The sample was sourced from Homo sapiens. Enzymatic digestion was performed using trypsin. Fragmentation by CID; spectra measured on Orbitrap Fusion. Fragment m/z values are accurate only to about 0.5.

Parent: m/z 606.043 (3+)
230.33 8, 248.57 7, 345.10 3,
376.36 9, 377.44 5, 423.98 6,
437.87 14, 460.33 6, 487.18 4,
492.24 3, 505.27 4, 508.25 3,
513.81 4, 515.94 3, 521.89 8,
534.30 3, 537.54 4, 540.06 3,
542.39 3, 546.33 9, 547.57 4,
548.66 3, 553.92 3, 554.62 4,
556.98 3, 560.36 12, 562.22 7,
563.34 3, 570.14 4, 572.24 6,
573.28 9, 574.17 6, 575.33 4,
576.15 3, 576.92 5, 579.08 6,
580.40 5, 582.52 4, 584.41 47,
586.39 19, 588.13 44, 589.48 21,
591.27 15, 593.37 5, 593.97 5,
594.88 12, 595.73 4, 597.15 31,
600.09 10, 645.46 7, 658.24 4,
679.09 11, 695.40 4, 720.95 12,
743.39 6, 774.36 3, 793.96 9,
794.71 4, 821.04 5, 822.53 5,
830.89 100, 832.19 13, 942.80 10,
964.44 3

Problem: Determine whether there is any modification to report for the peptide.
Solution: Yes, the peptide carries a TMT 6/10/11-plex tag on the N-terminus, a TMT 6/10/11-plex tag on K4, acetylation on K9 and a TMT 6/10/11-plex tag on K10.

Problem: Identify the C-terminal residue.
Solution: Lysine, i.e. K.

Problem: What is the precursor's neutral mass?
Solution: In daltons, 1815.107, from (m/z − 1.00728) × 3.

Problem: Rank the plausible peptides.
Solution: (tmt)-TEGK(tmt)PAEVK(ac)K(tmt)
Conf.: 0.99

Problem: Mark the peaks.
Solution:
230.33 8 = unknown, 248.57 7 = unknown, 345.10 3 = unknown,
376.36 9 = y1, 377.44 5 = unknown, 423.98 6 = unknown,
437.87 14 = b4(2+), 460.33 6 = b2, 487.18 4 = unknown,
492.24 3 = unknown, 505.27 4 = unknown, 508.25 3 = unknown,
513.81 4 = unknown, 515.94 3 = unknown, 521.89 8 = b6(2+),
534.30 3 = unknown, 537.54 4 = unknown, 540.06 3 = unknown,
542.39 3 = unknown, 546.33 9 = y2, 547.57 4 = unknown,
548.66 3 = unknown, 553.92 3 = unknown, 554.62 4 = unknown,
556.98 3 = unknown, 560.36 12 = unknown, 562.22 7 = unknown,
563.34 3 = unknown, 570.14 4 = unknown, 572.24 6 = unknown,
573.28 9 = unknown, 574.17 6 = unknown, 575.33 4 = unknown,
576.15 3 = unknown, 576.92 5 = unknown, 579.08 6 = unknown,
580.40 5 = unknown, 582.52 4 = unknown, 584.41 47 = unknown,
586.39 19 = b7(2+), 588.13 44 = unknown, 589.48 21 = unknown,
591.27 15 = unknown, 593.37 5 = unknown, 593.97 5 = unknown,
594.88 12 = unknown, 595.73 4 = unknown, 597.15 31 = unknown,
600.09 10 = parent-18(3+), 645.46 7 = y3, 658.24 4 = unknown,
679.09 11 = y8(2+), 695.40 4 = unknown, 720.95 12 = b9(2+),
743.39 6 = unknown, 774.36 3 = unknown, 793.96 9 = unknown,
794.71 4 = unknown, 821.04 5 = unknown, 822.53 5 = unknown,
830.89 100 = unknown, 832.19 13 = unknown, 942.80 10 = y6,
964.44 3 = unknown

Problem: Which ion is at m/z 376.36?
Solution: The signal at m/z 376.36 corresponds to y1, namely the last residue (K), charge 1+.

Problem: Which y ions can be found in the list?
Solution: y1, y2, y3, y6 and y8.